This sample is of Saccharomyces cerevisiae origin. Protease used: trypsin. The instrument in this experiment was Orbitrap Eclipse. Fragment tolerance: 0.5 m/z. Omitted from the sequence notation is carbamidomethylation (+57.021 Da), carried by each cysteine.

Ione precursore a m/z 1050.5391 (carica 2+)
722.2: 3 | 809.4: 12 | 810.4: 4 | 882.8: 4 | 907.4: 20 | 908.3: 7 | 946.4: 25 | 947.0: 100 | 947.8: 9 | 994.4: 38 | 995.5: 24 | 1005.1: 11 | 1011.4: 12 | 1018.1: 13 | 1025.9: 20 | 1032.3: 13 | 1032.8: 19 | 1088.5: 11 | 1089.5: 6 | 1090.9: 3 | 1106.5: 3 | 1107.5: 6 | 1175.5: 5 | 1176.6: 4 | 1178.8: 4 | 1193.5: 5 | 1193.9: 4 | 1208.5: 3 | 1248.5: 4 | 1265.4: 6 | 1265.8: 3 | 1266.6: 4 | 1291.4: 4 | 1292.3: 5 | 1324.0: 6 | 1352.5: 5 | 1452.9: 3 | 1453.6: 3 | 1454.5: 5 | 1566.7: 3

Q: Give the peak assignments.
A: 907.4 y7, 908.3 y7 M+1, 994.4 y8, 995.5 y8 M+1, 1088.5 b11-H2O, 1106.5 b11, 1107.5 y9, 1175.5 b12-H2O, 1193.5 b12, 1208.5 y10, 1248.5 y11-NH3, 1265.4 y11, 1352.5 y12, 1453.6 y13, 1566.7 y14

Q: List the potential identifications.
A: {"FSSVIITSGTISPLDM[Oxidation]YPR": 0.98}